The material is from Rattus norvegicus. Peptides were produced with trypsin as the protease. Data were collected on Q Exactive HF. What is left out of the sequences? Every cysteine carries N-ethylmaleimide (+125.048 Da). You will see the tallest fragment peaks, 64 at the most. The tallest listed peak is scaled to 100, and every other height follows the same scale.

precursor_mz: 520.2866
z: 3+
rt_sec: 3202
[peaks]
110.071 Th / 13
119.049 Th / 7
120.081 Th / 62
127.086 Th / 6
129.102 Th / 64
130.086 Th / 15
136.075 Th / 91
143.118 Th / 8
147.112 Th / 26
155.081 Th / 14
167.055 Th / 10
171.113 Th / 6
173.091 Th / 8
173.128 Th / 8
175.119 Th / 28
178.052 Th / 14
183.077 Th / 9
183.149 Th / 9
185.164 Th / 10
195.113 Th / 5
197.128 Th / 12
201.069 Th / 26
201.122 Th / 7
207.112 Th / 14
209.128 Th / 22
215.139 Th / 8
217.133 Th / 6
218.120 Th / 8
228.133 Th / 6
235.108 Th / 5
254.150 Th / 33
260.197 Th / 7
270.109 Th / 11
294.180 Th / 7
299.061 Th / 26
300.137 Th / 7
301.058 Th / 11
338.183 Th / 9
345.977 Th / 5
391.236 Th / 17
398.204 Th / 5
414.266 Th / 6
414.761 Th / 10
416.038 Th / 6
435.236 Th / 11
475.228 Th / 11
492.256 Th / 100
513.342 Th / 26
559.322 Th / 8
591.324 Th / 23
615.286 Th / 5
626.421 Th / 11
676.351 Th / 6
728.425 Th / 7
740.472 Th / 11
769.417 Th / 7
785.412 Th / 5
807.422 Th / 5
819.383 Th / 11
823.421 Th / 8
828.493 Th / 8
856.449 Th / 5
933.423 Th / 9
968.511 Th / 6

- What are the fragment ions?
  175.119: y(1) | 338.183: y(2) | 435.236: y(3) | 218.120: y(3)++ | 492.256: y(4) | 591.324: y(5) | 819.383: y(6) | 933.423: y(7) | 414.266: b(4) | 513.342: b(5) | 626.421: b(6) | 740.472: b(7) | 968.511: b(8) | 475.228: y(4)-NH3 | 254.150: int VGP | 136.075: immonium Y

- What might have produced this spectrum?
  KATLVLNCVGPYR
Confidence in the match: secure

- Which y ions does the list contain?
  y1, y2, y3, y4, y5, y6 and y7.